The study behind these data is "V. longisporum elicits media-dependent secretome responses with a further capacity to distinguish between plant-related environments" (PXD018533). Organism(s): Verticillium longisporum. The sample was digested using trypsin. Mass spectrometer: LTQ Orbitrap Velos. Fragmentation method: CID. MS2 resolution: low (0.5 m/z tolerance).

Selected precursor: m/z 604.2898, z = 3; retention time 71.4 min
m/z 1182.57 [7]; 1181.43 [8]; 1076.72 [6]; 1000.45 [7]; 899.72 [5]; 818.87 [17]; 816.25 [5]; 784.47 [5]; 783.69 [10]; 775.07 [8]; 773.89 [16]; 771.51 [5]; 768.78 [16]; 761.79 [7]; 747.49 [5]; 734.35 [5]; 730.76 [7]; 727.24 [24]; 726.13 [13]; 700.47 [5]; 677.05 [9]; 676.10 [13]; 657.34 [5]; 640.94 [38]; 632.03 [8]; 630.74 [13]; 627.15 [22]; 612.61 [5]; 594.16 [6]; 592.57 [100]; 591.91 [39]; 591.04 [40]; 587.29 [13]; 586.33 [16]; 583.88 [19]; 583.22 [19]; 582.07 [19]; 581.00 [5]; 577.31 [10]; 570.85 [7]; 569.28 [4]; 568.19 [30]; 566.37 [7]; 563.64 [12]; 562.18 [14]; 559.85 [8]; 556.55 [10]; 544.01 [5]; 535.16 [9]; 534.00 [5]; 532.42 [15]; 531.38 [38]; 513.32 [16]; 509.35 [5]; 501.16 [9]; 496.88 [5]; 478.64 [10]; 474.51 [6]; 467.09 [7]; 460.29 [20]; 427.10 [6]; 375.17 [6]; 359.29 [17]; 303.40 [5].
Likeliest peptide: LNGNDWC[Carbamidomethyl]GTYVATIAR, 90%
PTMs: carbamidomethylation on C7 | Mass error: +0.4 ppm | Measured neutral mass: 1809.848 Da
Fragment annotation:
y3: 359.29
y4: 460.29
y5-H2O: 513.32
y5: 531.38
y5+i: 532.42
y10²⁺: 556.55
b10²⁺: 591.04
b11²⁺: 640.94
b6: 700.47
b13²⁺: 727.24
b14²⁺ or y14-H2O²⁺: 783.69
b15²⁺: 818.87
b9-H2O: 1000.45
b10: 1181.43
b10+i: 1182.57